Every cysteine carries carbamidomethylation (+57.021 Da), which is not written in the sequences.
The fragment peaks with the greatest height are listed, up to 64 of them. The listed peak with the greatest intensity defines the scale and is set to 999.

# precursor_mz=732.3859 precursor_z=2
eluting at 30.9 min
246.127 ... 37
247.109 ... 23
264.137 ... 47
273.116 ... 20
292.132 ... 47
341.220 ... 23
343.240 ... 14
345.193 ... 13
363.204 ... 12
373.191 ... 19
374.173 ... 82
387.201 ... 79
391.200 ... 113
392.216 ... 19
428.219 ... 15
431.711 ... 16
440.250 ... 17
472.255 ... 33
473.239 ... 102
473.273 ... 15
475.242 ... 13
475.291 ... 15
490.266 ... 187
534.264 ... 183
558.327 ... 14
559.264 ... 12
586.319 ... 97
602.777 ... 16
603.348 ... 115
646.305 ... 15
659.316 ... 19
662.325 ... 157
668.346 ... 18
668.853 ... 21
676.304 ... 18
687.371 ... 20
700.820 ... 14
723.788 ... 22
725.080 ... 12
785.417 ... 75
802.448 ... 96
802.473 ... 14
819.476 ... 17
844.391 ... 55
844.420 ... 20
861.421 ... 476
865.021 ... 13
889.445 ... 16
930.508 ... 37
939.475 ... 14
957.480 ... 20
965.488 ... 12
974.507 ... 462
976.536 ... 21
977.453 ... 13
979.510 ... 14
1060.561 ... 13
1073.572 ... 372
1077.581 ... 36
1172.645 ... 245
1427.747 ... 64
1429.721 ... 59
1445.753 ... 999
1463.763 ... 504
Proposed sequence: QYVVLQAQFPDR
Confidence: firm
Modified residues: none
Calculated monoisotopic mass: 1462.7569 Da
Share of listed intensity explained: 70%
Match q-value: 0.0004
Precursor neutral mass: 1462.757 Da
Assigned peaks: 1463.763 is p; 861.421 is y7; 974.507 is y8; 1073.572 is y9; 1172.645 is y10; 490.266 is b4; 534.264 is y4; 662.325 is y5; 603.348 is b5; 391.200 is b3; 473.239 is b4-NH3; 586.319 is b5-NH3; 802.448 is b7; 374.173 is b3-NH3; 387.201 is y3; 785.417 is b7-NH3; 844.391 is y7-NH3; 264.137 is a2; 292.132 is b2; 930.508 is b8; 1077.581 is b9; 472.255 is b4-H2O; 341.220 is internal-VLQ; 668.853 is y11²⁺ M+1; 957.480 is y8-NH3; 273.116 is y2-NH3; 373.191 is b3-H2O; 668.346 is y11²⁺; 475.291 is internal-YVVL; 1060.561 is b9-NH3; 363.204 is a3

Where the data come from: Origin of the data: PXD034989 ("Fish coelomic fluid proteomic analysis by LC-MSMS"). Sample details: organism: Oncorhynchus mykiss. Protease used: trypsin. What were the spectra measured on? timsTOF Pro.